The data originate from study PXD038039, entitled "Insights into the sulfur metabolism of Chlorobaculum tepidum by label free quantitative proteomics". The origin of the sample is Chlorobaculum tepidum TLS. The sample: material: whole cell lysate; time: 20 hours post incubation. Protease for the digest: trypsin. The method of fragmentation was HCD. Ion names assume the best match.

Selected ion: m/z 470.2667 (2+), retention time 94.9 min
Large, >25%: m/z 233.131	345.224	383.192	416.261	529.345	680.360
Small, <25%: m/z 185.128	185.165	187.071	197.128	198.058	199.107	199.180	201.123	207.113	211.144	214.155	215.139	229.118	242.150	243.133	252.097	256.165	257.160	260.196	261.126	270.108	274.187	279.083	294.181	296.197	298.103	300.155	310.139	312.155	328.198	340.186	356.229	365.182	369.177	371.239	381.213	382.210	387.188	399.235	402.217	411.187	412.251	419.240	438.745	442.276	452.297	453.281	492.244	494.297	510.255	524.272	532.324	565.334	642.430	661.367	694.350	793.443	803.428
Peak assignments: 274.187 -> y2 +VR; 345.224 -> y3 +A; 416.261 -> y4 +A; 529.345 -> y5 +L; 642.430 -> y6 +I; 298.103 -> b3 +[Glu->pyro-Glu]-EDA; 411.187 -> b4 +I; 524.272 -> b5 +L; 257.160 -> y2-NH3; 328.198 -> y3-NH3; 399.235 -> y4-NH3; 270.108 -> a3; 383.192 -> a4; 242.150 -> int. AAV; 256.165 -> int. LAA; 300.155 -> int. DAI
ID: [Glu->pyro-Glu]-EDAILAAVR, leaning, 75%